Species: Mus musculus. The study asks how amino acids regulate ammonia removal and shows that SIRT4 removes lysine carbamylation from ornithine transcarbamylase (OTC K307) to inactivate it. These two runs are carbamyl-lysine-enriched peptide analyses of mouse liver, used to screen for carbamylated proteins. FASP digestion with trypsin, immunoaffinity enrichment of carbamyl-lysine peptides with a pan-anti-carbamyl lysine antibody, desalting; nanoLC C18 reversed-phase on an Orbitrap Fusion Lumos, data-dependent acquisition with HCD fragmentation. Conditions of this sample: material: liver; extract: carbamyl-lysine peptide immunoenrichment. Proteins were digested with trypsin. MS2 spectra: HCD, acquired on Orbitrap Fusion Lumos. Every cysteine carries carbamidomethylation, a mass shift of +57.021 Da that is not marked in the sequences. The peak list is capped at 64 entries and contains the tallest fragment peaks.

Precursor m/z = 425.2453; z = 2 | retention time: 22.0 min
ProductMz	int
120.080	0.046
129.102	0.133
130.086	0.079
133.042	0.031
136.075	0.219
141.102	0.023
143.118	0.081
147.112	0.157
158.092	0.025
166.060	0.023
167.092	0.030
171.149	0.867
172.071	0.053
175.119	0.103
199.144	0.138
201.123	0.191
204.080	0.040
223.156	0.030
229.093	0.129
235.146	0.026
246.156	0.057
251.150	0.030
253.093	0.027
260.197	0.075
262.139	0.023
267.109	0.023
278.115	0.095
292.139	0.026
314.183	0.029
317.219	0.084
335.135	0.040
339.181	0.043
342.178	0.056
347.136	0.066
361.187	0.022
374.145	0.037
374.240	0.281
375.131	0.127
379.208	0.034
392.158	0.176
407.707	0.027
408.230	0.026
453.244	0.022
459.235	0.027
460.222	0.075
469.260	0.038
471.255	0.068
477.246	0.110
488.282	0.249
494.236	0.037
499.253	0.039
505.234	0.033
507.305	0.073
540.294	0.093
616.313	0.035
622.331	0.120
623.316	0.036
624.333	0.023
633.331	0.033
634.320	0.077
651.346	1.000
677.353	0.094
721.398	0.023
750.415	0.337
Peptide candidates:
- VVYNGGIK	firm, 99%
PTMs: none
Mass error: +0.5 ppm
Backbone bonds with an ion: 7 of 7
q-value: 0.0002
Organism: Mus musculus
Interpreted peaks: 129.102 = y1-18, 130.086 = y1-17, 136.075 = immonium Y, 147.112 = y1, 171.149 = a2, 172.071 = internal NG, 199.144 = b2, 229.093 = internal NGG, 260.197 = y2, 278.115 = internal YN, 317.219 = y3, 335.135 = internal YNG, 342.178 = internal NGGI, 374.240 = y4, 392.158 = internal YNGG, 471.255 = y5-17, 488.282 = y5, 634.320 = y6-17, 651.346 = y6, 750.415 = y7